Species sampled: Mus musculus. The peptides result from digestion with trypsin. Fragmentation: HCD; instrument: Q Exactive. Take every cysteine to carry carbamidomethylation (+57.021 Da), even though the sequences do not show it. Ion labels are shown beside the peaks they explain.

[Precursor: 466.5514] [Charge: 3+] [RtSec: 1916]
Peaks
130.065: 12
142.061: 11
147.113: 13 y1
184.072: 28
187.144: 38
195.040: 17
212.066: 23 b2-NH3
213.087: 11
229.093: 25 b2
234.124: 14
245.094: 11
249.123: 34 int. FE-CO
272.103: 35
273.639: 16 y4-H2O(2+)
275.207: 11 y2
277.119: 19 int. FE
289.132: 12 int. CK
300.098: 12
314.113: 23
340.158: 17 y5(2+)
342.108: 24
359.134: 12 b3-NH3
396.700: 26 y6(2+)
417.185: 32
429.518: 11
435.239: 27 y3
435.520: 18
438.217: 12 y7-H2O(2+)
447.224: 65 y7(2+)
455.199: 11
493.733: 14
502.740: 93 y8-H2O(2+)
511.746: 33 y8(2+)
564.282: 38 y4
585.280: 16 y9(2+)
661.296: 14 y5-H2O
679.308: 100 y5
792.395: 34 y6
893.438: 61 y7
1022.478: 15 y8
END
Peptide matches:
  NNFETLDECKK [secure, 99%]
Bond coverage: 9 of 10 | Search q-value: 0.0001 | From protein: Tissue factor pathway inhibitor (Tfpi, O54819) | Position in protein: 159-169 | Measured neutral mass: 1396.632 Da